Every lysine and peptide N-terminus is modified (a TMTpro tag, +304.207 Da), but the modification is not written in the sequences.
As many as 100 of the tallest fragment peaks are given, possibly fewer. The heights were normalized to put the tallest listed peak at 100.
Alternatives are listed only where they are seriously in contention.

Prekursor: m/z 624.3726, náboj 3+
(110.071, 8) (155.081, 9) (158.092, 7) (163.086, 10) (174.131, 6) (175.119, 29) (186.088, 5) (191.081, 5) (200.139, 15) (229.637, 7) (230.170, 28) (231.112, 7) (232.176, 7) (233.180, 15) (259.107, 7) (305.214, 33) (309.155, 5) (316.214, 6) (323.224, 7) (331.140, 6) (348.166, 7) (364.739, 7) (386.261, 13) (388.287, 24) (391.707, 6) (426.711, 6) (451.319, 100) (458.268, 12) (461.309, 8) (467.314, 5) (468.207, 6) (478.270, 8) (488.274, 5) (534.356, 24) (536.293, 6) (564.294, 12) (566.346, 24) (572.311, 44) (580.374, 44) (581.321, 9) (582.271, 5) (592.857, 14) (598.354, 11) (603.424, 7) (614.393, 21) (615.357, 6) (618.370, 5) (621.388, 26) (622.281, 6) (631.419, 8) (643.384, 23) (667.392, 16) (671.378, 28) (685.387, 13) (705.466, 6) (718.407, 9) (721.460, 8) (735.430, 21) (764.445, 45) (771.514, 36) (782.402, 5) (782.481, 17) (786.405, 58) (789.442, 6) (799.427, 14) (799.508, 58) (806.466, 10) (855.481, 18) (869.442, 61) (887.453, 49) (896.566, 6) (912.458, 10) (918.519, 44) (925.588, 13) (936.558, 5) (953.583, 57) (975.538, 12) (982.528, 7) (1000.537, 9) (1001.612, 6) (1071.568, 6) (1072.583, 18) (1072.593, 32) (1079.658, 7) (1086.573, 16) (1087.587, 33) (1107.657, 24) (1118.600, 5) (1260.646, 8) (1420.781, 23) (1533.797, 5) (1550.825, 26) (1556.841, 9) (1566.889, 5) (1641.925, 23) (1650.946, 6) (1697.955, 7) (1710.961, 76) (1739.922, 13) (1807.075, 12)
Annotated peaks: 451.319 is y1; 799.508 is b5; 953.583 is b7; 764.445 is y4; 918.519 is y6; 771.514 is a5; 305.214 is cleaved tag; 1072.593 is y8; 566.346 is y2; 1107.657 is b9; 1420.781 is b12; 614.393 is b3-17; 782.481 is b5-17; 667.392 is y3; 925.588 is a7; 975.538 is y7; 631.419 is b3; 364.739 is b4^2; 1079.658 is a9; 603.424 is a3; 316.214 is b3^2; 468.207 is internal PGPTD; 896.566 is b6; 936.558 is b7-17; 488.274 is y7^2; 618.370 is precursor-18^3; 309.155 is internal PGPG
Putative peptide: RGLPAPGPGPTDK
Assignment confidence: secure
PTMs: only the fixed ones
Formula: C71[13C]14H141N19[15N]4O23
Calculated monoisotopic mass: 1870.0922 Da
Error: +2.0 ppm
Bond coverage: 9 of 12
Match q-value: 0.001
Organism: Mus musculus
Neutral mass: 1870.096 Da
Stretches of unproven order: R1-L3, P8-G9

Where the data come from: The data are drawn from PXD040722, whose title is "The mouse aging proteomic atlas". The analysed material came from Mus musculus. Sample details: strain: C57BL/6J; genotype: wild type; mixed in run: ages 6, 15, 24 and 30 months. The protease used was trypsin. Run on Orbitrap Fusion Lumos.